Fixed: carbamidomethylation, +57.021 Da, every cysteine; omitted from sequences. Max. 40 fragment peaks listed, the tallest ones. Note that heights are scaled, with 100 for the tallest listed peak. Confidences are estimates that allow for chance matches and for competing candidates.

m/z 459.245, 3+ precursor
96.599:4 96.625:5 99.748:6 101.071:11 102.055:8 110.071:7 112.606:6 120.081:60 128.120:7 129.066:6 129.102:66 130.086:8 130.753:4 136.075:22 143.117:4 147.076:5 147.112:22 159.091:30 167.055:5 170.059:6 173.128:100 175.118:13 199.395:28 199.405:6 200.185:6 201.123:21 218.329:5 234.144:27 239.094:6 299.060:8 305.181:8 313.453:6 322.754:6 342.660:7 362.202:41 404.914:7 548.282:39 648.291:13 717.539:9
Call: SIQTDGLLWGASK
Chance of being right: 0.99
Molecular formula: C61H98N16O20; Theoretical neutral mass: 1374.7143 Da; Bond coverage: 6 of 12; From protein: Elongation factor 1-beta, putative (A0A3Q0KDY8); Position in protein: 153-165; Species: Schistosoma mansoni; Neutral mass: 1374.713 Da
Peak identities:
- 173.13: a_2
- 129.10: y_1-H2O
- 362.20: y_4
- 548.28: y_5
- 159.09: immonium W
- 234.14: y_2
- 147.11: y_1
- 201.12: b_2
- 101.07: immonium Q
- 130.09: y_1-NH3
- 305.18: y_3
- 129.07: int(GA)

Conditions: In terms of species, the sample is from Schistosoma mansoni. Sample conditions: material: esophageal fragment of adult worm; time: adult, 45 days after mouse infection. The protein sample was treated with trypsin for digestion. Tandem mass spectra were obtained on Q Exactive HF.